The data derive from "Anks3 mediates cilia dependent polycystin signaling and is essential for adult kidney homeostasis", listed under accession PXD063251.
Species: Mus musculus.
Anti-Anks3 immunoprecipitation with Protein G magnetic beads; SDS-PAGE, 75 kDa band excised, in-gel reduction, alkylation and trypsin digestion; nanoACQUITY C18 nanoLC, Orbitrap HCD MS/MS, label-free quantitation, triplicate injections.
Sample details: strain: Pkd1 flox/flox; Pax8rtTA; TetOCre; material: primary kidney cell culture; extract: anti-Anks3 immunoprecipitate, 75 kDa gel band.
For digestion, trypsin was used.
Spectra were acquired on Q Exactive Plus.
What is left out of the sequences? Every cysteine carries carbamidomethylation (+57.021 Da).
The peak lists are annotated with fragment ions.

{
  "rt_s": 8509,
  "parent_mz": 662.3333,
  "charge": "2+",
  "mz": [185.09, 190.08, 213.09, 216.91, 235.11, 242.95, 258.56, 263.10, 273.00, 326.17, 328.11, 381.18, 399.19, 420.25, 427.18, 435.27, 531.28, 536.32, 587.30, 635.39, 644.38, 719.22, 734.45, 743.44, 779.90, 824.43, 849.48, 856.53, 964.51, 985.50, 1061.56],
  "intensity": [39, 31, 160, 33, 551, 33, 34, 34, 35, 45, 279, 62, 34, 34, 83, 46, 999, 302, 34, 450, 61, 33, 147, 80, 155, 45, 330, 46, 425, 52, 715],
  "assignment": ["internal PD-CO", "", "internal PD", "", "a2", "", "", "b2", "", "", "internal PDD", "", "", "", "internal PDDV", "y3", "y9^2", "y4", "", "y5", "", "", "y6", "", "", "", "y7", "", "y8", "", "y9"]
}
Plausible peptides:
1) DFPDDVVTFIR (0.99)
Mods: none
Calculated mass: 1322.6507 Da
Bond coverage: 7 of 10
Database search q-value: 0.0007
Organism: Mus musculus
Precursor neutral mass: 1322.652 Da